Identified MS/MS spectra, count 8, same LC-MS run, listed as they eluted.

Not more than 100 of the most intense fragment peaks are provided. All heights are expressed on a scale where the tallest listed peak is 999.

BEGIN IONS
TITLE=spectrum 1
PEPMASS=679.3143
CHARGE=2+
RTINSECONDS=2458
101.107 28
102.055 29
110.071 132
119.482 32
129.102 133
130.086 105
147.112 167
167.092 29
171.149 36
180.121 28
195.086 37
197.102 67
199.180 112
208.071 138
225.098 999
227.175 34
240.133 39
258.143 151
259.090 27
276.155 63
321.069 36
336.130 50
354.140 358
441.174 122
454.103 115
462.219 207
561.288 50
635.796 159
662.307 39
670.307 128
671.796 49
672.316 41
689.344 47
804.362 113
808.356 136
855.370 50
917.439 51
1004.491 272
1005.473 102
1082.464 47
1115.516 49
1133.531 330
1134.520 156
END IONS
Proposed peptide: SHESLDQVGEEK (0.99)
PTMs: none; Chemical formula: C55H88N16O24; Monoisotopic mass: 1356.6157 Da; Explained intensity: 76%; Species: Homo sapiens; Order taken from the database: G9-E10
Marked peaks:
101.11 → imm. K
102.06 → imm. E
110.07 → imm. H
129.10 → y1-H2O
130.09 → y1-NH3
147.11 → y1
197.10 → a2
225.10 → b2
258.14 → y2-H2O
259.09 → int EE
276.16 → y2
336.13 → b3-H2O
354.14 → b3
441.17 → b4
462.22 → y4
561.29 → y5
635.80 → y11^2
670.31 → precursor-H2O^2
672.32 → y6-NH3
689.34 → y6
804.36 → y7
1004.49 → y9
1082.46 → b10
1115.52 → y10-H2O
1133.53 → y10

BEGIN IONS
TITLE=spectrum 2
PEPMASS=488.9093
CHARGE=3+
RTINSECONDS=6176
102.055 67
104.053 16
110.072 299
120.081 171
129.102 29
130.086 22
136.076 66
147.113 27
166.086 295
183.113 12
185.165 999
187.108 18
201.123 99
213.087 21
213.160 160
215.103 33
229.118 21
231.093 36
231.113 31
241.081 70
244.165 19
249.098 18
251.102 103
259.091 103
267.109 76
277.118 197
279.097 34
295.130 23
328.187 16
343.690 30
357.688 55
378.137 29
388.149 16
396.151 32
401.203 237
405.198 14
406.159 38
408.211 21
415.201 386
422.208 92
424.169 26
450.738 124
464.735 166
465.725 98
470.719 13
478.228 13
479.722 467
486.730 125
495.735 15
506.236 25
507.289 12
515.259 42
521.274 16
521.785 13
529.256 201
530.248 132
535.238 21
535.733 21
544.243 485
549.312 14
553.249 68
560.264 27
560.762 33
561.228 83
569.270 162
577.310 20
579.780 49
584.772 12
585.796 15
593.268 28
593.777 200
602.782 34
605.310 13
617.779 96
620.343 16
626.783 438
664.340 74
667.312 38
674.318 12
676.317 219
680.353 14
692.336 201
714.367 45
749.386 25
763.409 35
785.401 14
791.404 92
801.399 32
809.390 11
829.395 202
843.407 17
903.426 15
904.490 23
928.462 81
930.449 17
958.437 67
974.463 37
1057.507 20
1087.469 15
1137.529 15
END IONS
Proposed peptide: LVDYARSVHEEF (0.99)
PTMs: none; Chemical formula: C66H97N17O21; Monoisotopic mass: 1463.7045 Da; Explained intensity: 47%; Species: Homo sapiens; Order taken from the database: R6-V8
Marked peaks:
102.06 → imm. E
110.07 → imm. H
120.08 → imm. F
136.08 → imm. Y
166.09 → y1
185.17 → a2
187.11 → int SV
213.16 → b2
215.10 → int VD
241.08 → int EE-H2O
249.10 → int HE-H2O
251.10 → int DY-CO
259.09 → int EE
267.11 → int HE
277.12 → y2-H2O
279.10 → int DY
295.13 → y2
328.19 → b3
378.14 → int HEE-H2O
396.15 → int HEE
406.16 → y3-H2O
424.17 → y3
506.24 → int DYAR
521.27 → b9^2
560.26 → y9-H2O^2
560.76 → y9-NH3^2
561.23 → y4
569.27 → y9^2
585.80 → b10^2
617.78 → y10-H2O^2
626.78 → y10^2
667.31 → y11-H2O^2
676.32 → y11^2
903.43 → y7
904.49 → b8
974.46 → y8
1137.53 → y9

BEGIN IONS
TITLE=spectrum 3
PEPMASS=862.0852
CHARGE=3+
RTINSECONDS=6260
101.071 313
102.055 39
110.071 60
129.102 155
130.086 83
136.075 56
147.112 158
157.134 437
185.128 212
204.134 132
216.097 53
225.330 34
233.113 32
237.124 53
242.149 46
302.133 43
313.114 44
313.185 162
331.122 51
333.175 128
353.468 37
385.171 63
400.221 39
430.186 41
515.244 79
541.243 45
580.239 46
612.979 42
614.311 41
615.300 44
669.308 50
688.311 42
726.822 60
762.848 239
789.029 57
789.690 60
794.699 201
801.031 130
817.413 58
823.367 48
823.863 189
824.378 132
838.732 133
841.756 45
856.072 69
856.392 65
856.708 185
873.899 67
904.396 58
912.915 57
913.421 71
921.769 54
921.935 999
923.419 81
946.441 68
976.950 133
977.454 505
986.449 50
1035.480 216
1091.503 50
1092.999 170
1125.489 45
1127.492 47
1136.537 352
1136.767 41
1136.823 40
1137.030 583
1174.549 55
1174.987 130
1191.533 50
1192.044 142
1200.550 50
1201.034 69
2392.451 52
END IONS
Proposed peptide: ALQSDVQPVGHDYVEEVRNDEGK (0.99)
PTMs: none; Chemical formula: C109H170N32O41; Monoisotopic mass: 2583.2201 Da; Explained intensity: 73%; Species: Homo sapiens; Order taken from the database: A1-L2, P8-V9, G10-H11, V14-E15, V17-D20
Marked peaks:
101.07 → imm. Q
102.06 → imm. E
110.07 → imm. H
129.10 → y1-H2O
130.09 → y1-NH3
136.08 → imm. Y
147.11 → y1
157.13 → a2
185.13 → b2
204.13 → y2
216.10 → int QS
242.15 → int LQ
302.13 → int SDV
313.11 → int QSD-H2O
313.19 → b3
331.12 → int QSD
333.18 → y3
400.22 → b4
430.19 → y4-H2O
515.24 → b5
614.31 → b6
615.30 → b12-H2O^2
669.31 → y11^2
726.82 → y12^2
817.41 → y7
823.86 → y14^2
856.07 → precursor-H2O^3
856.39 → precursor-NH3^3
912.92 → y16-H2O^2
913.42 → y16-NH3^2
921.94 → y16^2
946.44 → y8
976.95 → y17-H2O^2
977.45 → y17-NH3^2
1035.48 → y18^2
1093.00 → y19^2
1136.54 → y20^2
1137.03 → y20^2 isotope
1174.55 → y10
1191.53 → y21-H2O^2
1192.04 → y21-NH3^2
1200.55 → y21^2

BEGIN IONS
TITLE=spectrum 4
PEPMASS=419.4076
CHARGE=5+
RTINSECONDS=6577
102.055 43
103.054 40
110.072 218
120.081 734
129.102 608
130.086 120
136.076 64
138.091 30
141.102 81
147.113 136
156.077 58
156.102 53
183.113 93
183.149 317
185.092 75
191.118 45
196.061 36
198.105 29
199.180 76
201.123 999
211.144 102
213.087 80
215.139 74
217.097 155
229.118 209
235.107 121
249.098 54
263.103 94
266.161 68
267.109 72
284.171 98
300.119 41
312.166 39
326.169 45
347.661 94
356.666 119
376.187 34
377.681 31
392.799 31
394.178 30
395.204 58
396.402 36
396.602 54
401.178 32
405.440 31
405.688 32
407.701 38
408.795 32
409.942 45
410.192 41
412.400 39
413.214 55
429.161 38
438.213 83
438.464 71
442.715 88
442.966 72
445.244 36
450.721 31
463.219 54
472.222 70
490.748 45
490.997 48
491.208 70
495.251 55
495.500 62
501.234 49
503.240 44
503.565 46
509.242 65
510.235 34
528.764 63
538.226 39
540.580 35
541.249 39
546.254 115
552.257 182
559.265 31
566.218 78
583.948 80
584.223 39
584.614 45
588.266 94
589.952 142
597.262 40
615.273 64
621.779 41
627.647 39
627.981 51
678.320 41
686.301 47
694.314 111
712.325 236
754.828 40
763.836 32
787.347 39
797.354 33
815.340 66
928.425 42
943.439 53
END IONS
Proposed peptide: DPIIEDRHGGYKPSDEHK (0.99)
PTMs: none; Chemical formula: C90H137N27O31; Monoisotopic mass: 2091.9974 Da; Explained intensity: 36%; Species: Homo sapiens; Order taken from the database: D6-H8, G9-K12, S14-D15
Marked peaks:
102.06 → imm. E
110.07 → imm. H
129.10 → y1-H2O
130.09 → y1-NH3
136.08 → imm. Y
147.11 → y1
185.09 → a2
198.11 → y3-H2O^2
213.09 → b2
266.16 → y2-H2O
284.17 → y2
300.12 → int PSD
326.17 → b3
347.66 → y6-H2O^2
356.67 → y6^2
395.20 → y3-H2O
396.40 → y17^5
396.60 → y17^5 isotope
401.18 → int EDR
413.21 → y3
429.16 → int PSDE
509.24 → y13^3
510.24 → y4-H2O
552.26 → y14^3
559.27 → y10^2
566.22 → int PSDEH
589.95 → y15^3
597.26 → y5-H2O
615.27 → y5
627.65 → y16^3
627.98 → y16^3 isotope
694.31 → y6-H2O
712.33 → y6

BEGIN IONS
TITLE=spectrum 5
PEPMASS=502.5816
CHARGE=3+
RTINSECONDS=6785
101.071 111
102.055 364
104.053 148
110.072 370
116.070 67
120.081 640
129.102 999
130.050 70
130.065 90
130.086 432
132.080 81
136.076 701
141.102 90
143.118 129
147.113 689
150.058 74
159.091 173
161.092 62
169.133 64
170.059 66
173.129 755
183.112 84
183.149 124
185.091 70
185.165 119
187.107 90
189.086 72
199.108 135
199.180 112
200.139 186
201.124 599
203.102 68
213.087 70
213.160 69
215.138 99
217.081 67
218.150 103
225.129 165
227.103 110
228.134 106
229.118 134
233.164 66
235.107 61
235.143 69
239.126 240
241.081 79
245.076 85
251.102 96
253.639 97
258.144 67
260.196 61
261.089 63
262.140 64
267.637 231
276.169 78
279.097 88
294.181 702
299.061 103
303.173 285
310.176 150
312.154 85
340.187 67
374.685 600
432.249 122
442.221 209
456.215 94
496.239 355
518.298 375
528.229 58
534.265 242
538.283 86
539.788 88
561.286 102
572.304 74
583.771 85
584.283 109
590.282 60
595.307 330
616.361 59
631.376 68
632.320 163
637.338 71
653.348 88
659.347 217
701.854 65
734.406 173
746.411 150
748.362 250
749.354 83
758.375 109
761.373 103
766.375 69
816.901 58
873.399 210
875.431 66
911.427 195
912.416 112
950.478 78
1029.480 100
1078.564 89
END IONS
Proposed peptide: PELHGVDYVSDFK (0.99)
PTMs: none; Chemical formula: C69H100N16O22; Monoisotopic mass: 1504.7198 Da; Explained intensity: 50%; Species: Homo sapiens; Order taken from the database: P1-E2, S10-D11
Marked peaks:
102.06 → imm. E
110.07 → imm. H
120.08 → imm. F
129.10 → y1-H2O
130.09 → y1-NH3
136.08 → imm. Y
147.11 → y1
187.11 → int VS
199.11 → a2
227.10 → b2
239.13 → b4^2
251.10 → int DY-CO
267.64 → b5^2
276.17 → y2-H2O
279.10 → int DY
294.18 → y2
340.19 → b3
374.69 → b7^2
456.22 → b8^2
496.24 → y4
534.27 → b5
583.77 → y10^2
595.31 → y5
748.36 → b7
758.38 → y6
873.40 → y7
911.43 → b8
1029.48 → y9

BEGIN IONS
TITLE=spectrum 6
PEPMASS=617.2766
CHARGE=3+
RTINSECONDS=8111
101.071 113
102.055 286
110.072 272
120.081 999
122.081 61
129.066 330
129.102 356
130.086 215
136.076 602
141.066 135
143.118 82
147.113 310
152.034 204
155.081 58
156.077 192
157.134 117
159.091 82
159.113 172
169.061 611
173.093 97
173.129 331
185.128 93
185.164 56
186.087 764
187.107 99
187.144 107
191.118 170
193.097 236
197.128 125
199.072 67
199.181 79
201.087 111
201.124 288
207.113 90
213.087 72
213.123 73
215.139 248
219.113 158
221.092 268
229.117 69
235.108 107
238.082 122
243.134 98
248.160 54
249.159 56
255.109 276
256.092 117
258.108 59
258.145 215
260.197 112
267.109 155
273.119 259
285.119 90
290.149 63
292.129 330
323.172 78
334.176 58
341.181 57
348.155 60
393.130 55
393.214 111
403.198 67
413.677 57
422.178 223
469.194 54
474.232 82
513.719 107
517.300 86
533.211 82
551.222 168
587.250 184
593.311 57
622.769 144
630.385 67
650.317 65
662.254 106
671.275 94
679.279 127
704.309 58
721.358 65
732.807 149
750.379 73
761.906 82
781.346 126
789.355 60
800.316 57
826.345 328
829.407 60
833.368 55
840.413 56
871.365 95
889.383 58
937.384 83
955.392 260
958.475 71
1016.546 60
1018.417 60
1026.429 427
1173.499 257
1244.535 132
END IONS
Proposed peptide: GQSLGYAFAEFQEHEH (0.99)
PTMs: none; Chemical formula: C83H112N22O27; Monoisotopic mass: 1848.8067 Da; Explained intensity: 66%; Species: Homo sapiens; Order taken from the database: G1-Q2
Marked peaks:
101.07 → imm. Q
102.06 → imm. E
110.07 → imm. H
120.08 → imm. F
136.08 → imm. Y
156.08 → y1
169.06 → b2-NH3
173.09 → int AE-CO
173.13 → int SL-CO
186.09 → b2
191.12 → int AF-CO
193.10 → int GY-CO
201.09 → int AE
201.12 → int SL
207.11 → int YA-CO
219.11 → int AF
221.09 → int GY
235.11 → int YA
255.11 → b3-H2O
256.09 → b3-NH3
258.11 → int QE
258.15 → int SLG
267.11 → y2-H2O
273.12 → b3
285.12 → y2
290.15 → int AFA
292.13 → int GYA
334.18 → int LGY
348.16 → int FAE
413.68 → y6^2
422.18 → y3
469.19 → y7-H2O^2
513.72 → y8^2
533.21 → y4-H2O
551.22 → y4
587.25 → y9^2
622.77 → y10^2
662.25 → y5-NH3
679.28 → y5
704.31 → y11^2
732.81 → y12^2
789.36 → y13^2
826.35 → y6
937.38 → y7-H2O
955.39 → y7
1026.43 → y8
1173.50 → y9
1244.54 → y10

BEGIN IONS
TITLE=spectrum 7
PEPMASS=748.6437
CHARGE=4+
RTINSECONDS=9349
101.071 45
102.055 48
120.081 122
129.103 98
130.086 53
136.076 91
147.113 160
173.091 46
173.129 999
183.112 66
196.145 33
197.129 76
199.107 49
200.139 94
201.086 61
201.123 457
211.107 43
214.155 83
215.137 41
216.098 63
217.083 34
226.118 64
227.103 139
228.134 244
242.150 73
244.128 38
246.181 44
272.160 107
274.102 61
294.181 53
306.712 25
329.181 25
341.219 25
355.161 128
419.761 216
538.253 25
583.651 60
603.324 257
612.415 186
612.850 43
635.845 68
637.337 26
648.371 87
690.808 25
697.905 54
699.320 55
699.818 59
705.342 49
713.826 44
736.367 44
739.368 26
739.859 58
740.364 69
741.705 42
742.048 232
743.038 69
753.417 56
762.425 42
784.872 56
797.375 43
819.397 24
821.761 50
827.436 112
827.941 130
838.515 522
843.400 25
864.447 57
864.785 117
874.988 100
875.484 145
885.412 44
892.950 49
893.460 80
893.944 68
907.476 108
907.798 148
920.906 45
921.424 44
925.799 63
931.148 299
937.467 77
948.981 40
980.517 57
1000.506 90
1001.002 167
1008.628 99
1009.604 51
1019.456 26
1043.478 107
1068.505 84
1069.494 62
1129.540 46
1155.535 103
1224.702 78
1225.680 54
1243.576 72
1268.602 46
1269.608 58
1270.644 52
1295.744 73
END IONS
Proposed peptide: SLAEEAARATENPEQVASEGLPEPVLRK (0.90)
PTMs: none; Chemical formula: C127H211N37O46; Monoisotopic mass: 2990.5309 Da; Explained intensity: 59%; Species: Homo sapiens; Order taken from the database: S1-L2, E5-T10, P13-Q15, S18-E19, G20-L21, P22-E23, P24-R27
Marked peaks:
101.07 → imm. Q
102.06 → imm. E
129.10 → y1-H2O
130.09 → y1-NH3
147.11 → y1
173.09 → int AT
173.13 → a2
183.11 → b2-H2O
197.13 → int PV
199.11 → int PE-CO
200.14 → y3-NH3^2
201.09 → int AE
201.12 → b2
217.08 → int SE
227.10 → int PE
228.13 → int QV
272.16 → b3
274.10 → int SEG
306.71 → y5^2
355.16 → int PEQ
419.76 → y7^2
583.65 → y16^3
612.42 → y5
612.85 → y11^2
648.37 → y12^2
697.91 → y13^2
753.42 → y14-NH3^2
838.52 → y7
864.45 → y24^3
864.79 → y24^3 isotope
874.99 → y16^2
875.48 → y16^2 isotope
907.48 → y25^3
931.15 → y26^3
1000.51 → b10
1008.63 → y9
1068.51 → b21-H2O^2
1129.54 → b11
1224.70 → y11
1243.58 → b12
1295.74 → y12

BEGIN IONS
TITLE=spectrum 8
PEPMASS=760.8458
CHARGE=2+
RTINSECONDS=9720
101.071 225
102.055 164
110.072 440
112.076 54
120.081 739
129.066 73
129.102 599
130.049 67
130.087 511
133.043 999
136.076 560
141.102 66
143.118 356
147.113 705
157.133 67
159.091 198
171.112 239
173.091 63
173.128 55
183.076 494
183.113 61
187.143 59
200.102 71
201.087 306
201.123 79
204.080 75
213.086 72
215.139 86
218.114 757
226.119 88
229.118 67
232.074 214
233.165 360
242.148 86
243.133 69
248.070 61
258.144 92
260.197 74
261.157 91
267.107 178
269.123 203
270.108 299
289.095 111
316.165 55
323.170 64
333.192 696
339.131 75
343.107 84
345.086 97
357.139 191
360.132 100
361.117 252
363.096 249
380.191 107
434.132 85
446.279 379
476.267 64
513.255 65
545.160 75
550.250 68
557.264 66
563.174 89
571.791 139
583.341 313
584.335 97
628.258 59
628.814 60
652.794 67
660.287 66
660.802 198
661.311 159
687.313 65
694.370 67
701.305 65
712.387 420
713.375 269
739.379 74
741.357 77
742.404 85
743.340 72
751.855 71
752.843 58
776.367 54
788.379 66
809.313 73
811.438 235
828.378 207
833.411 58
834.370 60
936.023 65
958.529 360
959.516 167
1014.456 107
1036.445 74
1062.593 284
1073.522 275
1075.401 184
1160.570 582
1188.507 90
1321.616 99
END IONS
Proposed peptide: (+42.01)-SAC(+57.02)SDFVEHIWK (0.99)
PTMs: acetylation on the N-terminus and carbamidomethylation on C3; Chemical formula: C68H97N17O21S; Monoisotopic mass: 1519.6766 Da; Explained intensity: 60%; Species: Homo sapiens; Order taken from the database: none
Marked peaks:
102.06 → a1
110.07 → imm. H
120.08 → imm. F
129.10 → y1-H2O
130.05 → b1
130.09 → y1-NH3
133.04 → imm. C(cam)
147.11 → y1
159.09 → imm. W
173.09 → a2
183.08 → b2-H2O
201.09 → b2
201.12 → int VE-CO
204.08 → int AC(+57.02)-CO
229.12 → int VE
232.07 → int AC(+57.02)
248.07 → int C(+57.02)S
267.11 → int EH
316.17 → y2-NH3
333.19 → y2
343.11 → b3-H2O
345.09 → int C(+57.02)SD-H2O
361.12 → b3
363.10 → int C(+57.02)SD
380.19 → int EHI
434.13 → int AC(+57.02)SD
446.28 → y3
545.16 → b5-H2O
563.17 → b5
571.79 → y9-H2O^2
583.34 → y4
660.80 → y10^2
687.31 → y11-H2O^2
694.37 → y5-H2O
712.39 → y5
751.86 → precursor-H2O^2
809.31 → b7
811.44 → y6
958.53 → y7
1073.52 → y8
1075.40 → b9
1160.57 → y9
1188.51 → b10

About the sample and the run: Species sampled: Homo sapiens. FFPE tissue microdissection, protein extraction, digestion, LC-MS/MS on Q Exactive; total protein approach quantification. Fragmented by HCD.